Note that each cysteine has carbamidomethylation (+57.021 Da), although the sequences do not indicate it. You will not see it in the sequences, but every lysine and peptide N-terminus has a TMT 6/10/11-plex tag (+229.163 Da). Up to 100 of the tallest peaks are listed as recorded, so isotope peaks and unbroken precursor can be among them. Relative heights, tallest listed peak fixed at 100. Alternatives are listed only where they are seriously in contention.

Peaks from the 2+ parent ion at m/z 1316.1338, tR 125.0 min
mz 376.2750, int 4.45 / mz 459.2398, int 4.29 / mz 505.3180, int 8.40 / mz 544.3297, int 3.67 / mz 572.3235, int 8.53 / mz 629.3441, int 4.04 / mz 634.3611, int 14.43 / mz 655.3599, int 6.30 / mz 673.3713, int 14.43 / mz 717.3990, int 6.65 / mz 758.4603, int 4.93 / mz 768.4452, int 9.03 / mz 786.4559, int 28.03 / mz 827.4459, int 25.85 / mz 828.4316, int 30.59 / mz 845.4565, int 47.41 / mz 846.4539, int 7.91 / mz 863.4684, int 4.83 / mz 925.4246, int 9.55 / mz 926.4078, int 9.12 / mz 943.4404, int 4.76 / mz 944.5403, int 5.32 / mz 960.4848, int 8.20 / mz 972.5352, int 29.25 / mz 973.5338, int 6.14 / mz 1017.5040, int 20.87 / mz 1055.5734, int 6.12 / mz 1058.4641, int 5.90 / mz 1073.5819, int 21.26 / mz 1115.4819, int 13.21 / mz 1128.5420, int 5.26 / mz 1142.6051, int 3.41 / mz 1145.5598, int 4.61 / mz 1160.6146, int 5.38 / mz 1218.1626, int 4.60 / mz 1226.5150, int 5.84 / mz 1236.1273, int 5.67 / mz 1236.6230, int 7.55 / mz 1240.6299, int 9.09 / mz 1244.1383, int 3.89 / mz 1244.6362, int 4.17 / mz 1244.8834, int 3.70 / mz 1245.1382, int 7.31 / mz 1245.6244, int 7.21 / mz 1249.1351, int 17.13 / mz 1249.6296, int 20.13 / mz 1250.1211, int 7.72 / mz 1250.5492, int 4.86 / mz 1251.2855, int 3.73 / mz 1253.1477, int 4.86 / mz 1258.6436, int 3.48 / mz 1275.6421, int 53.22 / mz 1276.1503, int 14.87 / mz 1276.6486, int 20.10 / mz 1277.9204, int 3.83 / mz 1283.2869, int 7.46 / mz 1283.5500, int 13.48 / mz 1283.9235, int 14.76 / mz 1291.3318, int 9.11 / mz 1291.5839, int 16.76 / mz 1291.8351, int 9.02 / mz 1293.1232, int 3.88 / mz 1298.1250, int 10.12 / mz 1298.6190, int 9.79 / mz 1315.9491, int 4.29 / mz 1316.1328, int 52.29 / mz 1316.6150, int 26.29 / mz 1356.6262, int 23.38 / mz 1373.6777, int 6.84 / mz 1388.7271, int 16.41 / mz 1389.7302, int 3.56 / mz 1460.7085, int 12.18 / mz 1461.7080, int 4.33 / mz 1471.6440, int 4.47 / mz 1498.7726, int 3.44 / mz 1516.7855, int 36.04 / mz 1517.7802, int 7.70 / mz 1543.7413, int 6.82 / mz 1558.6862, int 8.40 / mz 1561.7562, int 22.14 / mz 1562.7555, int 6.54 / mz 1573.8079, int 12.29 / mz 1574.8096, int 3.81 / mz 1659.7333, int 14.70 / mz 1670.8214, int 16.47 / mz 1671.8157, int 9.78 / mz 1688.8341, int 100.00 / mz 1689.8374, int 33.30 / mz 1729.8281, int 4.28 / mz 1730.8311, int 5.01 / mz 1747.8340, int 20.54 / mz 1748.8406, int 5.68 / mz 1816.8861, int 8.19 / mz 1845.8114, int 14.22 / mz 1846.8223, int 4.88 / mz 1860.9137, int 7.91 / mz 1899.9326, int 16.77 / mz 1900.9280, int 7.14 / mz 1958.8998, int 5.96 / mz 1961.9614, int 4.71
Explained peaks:
376.2750 y1 +K
505.3180 y2 +E
634.3611 y3 +E
943.4404 y5 +QT[Phospho]
1058.4641 y6 +D
1115.4819 y7 +G
1356.6262 y9 +LQ
1471.6440 y10 +D
1558.6862 y11 +S
1659.7333 y12 +T
1845.8114 y13 +W
1958.8998 y14 +L
459.2398 b2 +DN
572.3235 b3 +L
673.3713 b4 +T
786.4559 b5 +L
972.5352 b6 +W
1073.5819 b7 +T
1160.6146 b8 +S
1275.6421 b9 +D
1388.7271 b10 +L
1516.7855 b11 +Q
1573.8079 b12 +G
1688.8341 b13 +D
1816.8861 b14 +Q
717.3990 y4-H3PO4
845.4565 y5-H3PO4
925.4246 y5-H2O
926.4078 y5-NH3
960.4848 y6-H3PO4
1017.5040 y7-H3PO4
1145.5598 y8-H3PO4
1226.5150 y8-NH3
1258.6436 y9-H3PO4
1373.6777 y10-H3PO4
1460.7085 y11-H3PO4
1561.7562 y12-H3PO4
1747.8340 y13-H3PO4
1860.9137 y14-H3PO4
1961.9614 y15-H3PO4
655.3599 b4-H2O
768.4452 b5-H2O
1055.5734 b7-H2O
1142.6051 b8-H2O
1498.7726 b11-H2O
1670.8214 b13-H2O
1899.9326 b15-H3PO4
544.3297 a3
758.4603 a5
944.5403 a6
1316.1328 precursor^2
846.4539 y5-H3PO4 M+1
973.5338 b6 M+1
1276.6486 b9 M+1
1389.7302 b10 M+1
1461.7080 y11-H3PO4 M+1
1517.7802 b11 M+1
1562.7555 y12-H3PO4 M+1
1574.8096 b12 M+1
1671.8157 b13-H2O M+1
1689.8374 b13 M+1
1748.8406 y13-H3PO4 M+1
1846.8223 y13 M+1
1900.9280 b15-H3PO4 M+1
Best hit: DNLTLWTSDLQGDQT[Phospho]EEK, probability 0.99
Modifications: phosphorylation on T15 | Theoretical neutral mass: 2630.2519 Da | Precursor error: +0.5 ppm | Bond coverage: 16 of 17 | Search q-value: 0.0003 | Measured neutral mass: 2630.253 Da

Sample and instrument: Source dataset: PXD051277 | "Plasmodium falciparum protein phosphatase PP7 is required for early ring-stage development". This sample is of Plasmodium falciparum 3D7 origin. Protein digestion was performed with trypsin. The mass spectrometer used was Orbitrap Eclipse, with CID as the fragmentation method.